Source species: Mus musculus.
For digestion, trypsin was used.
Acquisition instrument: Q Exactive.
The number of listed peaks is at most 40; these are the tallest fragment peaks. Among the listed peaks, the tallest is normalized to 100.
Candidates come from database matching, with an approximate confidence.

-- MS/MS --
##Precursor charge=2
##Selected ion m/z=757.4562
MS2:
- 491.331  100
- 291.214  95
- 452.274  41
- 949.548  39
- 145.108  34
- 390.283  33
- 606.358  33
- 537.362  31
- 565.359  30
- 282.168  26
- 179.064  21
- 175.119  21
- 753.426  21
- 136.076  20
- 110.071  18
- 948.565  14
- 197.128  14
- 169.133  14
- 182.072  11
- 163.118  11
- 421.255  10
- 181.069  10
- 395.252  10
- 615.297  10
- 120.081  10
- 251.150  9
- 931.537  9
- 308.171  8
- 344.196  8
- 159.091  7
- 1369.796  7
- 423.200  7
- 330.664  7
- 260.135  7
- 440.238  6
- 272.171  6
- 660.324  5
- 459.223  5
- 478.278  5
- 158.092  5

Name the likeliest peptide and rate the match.
#1 [iTRAQ4plex]-HLGLPVFN[Deamidated]TVK[iTRAQ4plex] 0.99

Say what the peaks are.
491.331 is y3 | 291.214 is y1 | 452.274 is b3 | 949.548 is y7 | 145.108 is whole tag | 390.283 is y2 | 606.358 is y4 | 537.362 is a4 | 565.359 is b4 | 282.168 is b1 | 753.426 is y5 | 110.071 is immonium H | 197.128 is int PV | 169.133 is int PV-CO | 395.252 is b2 | 120.081 is immonium F | 931.537 is y7-H2O | 344.196 is int PVF | 459.223 is int PVFN[Deamidated]

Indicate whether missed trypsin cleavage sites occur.
None present.

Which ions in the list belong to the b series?
b1, b2, b3 and b4.

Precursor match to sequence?
The expected m/z is 757.4527, making the error +4.7 ppm.

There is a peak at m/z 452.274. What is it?
At m/z 452.274 the ion is b3, which denotes the first 3 residues (HLG), charge 1+.